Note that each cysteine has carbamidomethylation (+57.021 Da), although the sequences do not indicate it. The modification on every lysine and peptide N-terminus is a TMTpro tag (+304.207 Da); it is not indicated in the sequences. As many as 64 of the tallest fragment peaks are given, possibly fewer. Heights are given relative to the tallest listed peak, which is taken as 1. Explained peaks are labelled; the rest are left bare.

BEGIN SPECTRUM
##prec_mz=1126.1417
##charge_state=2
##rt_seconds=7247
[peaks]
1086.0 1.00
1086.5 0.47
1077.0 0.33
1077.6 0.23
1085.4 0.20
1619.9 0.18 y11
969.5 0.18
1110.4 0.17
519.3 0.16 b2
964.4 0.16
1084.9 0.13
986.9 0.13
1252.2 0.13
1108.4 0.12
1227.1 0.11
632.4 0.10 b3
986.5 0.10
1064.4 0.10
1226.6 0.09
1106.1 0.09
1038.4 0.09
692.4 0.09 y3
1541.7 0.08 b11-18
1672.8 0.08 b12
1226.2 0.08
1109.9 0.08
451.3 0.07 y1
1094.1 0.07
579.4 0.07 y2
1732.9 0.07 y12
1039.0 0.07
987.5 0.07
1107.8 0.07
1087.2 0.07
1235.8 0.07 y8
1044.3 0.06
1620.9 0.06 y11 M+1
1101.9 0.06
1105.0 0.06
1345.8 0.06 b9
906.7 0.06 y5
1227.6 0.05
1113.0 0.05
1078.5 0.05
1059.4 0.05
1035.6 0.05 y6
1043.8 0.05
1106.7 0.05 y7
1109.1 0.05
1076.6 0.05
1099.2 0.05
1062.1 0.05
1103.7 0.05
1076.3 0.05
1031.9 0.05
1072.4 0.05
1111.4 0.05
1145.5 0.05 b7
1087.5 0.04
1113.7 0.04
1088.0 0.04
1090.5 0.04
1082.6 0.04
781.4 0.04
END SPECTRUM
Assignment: VDLPTWEAETIIQK - strong, 90%
Mass error: -3.0 ppm | Bond coverage: 9 of 13 | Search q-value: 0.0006 | Source protein: Phosphatidylinositol 3,4,5-trisphosphate 5-phosphatase 1 (INPP5D, Q92835) | Species: Homo sapiens | Neutral mass: 2250.269 Da

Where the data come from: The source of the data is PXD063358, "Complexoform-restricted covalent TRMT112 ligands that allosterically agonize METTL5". Taxonomy: Homo sapiens. The proteins had been digested by trypsin. The method of fragmentation was CID. Fragment tolerance: 0.5 m/z.